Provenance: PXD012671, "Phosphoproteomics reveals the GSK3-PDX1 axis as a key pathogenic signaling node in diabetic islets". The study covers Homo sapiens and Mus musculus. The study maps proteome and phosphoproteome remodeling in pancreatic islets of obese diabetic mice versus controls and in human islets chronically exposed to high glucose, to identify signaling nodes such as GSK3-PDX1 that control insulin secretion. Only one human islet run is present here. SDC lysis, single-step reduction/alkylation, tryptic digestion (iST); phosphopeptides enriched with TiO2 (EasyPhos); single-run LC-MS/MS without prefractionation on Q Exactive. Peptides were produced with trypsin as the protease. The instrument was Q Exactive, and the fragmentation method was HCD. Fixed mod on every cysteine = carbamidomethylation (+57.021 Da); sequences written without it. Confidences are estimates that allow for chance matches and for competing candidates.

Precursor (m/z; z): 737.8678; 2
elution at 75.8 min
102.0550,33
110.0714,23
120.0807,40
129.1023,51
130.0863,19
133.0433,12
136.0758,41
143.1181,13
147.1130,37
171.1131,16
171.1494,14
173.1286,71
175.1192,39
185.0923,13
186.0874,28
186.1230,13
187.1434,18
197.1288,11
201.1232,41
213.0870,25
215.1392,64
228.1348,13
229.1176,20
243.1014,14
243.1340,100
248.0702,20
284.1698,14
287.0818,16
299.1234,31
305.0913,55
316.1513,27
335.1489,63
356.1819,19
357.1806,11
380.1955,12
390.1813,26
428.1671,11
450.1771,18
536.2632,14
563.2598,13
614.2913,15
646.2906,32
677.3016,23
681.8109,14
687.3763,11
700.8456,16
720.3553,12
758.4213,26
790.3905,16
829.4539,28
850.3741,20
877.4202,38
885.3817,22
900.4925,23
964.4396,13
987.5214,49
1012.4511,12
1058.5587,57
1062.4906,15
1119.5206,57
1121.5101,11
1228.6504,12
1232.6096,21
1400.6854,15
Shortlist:
1. LEIGGQSLNLDCR (secure)
PTMs: only the fixed ones
Elemental formula: C60H103N19O22S
Monoisotopic mass: 1473.7246 Da
Mass error: -2.4 ppm
Bonds covered: 10 of 12
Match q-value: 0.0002
Source protein: Beta-secretase 2 (BACE2, Q9Y5Z0)
Position in protein: 281-293
Organism: Homo sapiens
Interpreted peaks:
- imm E, 102.0550
- imm C(cam), 133.0433
- y1, 175.1192
- a2, 215.1392
- int. IGG, 228.1348
- b2, 243.1340
- y2, 335.1489
- y3, 450.1771
- y4, 563.2598
- y5, 677.3016
- y6, 790.3905
- y7, 877.4202
- y9, 1062.4906
- y10, 1119.5206
- y11, 1232.6096